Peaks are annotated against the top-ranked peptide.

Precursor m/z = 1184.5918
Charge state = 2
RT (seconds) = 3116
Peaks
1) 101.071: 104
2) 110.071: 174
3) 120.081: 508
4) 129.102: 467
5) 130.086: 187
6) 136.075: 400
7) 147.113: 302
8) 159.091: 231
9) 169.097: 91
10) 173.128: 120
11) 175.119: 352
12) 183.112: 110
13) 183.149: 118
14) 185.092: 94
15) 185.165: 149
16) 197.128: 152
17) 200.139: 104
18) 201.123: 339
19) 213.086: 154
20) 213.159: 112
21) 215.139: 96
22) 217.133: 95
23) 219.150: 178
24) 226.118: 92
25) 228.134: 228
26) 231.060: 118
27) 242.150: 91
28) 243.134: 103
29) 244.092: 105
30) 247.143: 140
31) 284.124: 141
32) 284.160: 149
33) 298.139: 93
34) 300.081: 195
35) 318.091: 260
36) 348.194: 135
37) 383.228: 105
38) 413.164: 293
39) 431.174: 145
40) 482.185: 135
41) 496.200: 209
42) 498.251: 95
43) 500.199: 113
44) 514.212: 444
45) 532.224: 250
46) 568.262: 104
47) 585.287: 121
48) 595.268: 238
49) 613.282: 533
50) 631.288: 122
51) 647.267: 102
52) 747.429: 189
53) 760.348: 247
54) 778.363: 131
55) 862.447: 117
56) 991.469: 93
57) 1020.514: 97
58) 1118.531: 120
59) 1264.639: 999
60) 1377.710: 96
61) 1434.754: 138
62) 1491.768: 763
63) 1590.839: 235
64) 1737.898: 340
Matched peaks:
- 147.113: y1
- 747.429: y6
- 862.447: y7
- 1020.514: y9
- 1264.639: y11
- 1377.710: y12
- 1434.754: y13
- 1491.768: y14
- 1590.839: y15
- 1737.898: y16
- 231.060: b2
- 318.091: b3
- 431.174: b4
- 532.224: b5
- 631.288: b6
- 778.363: b7
- 991.469: b10
- 129.102: y1-H2O
- 130.086: y1-NH3
- 300.081: b3-H2O
- 413.164: b4-H2O
- 514.212: b5-H2O
- 613.282: b6-H2O
- 760.348: b7-H2O
- 173.128: SL-CO internal
- 183.112: SL-H2O internal
- 197.128: LT-H2O internal
- 201.123: SL internal
- 215.139: LT internal
- 219.150: VF-CO internal
- 228.134: GGL internal
- 247.143: VF internal
- 647.267: PFSADE internal
- 120.081: imm F
Call: DDSLTVFVGGLPFSADEETLKK
Confidence: highly likely
Theoretical neutral mass: 2367.1846 Da
Bond coverage: 14 of 21
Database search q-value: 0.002
Observed mass: 2367.169 Da
Order not fixed by the main ion series: P12-F13, S14-A15, E17-K21

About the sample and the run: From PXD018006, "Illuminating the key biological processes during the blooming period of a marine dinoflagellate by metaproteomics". Organism: Prorocentrum donghaiense. Sample details: material: cells (field phytoplankton); setting: coastal sea, dinoflagellate bloom area; extract: tryptic peptides, high-pH reversed-phase fraction. Digested with trypsin. The peptide ions were fragmented by HCD; the mass spectrometer was Q Exactive HF.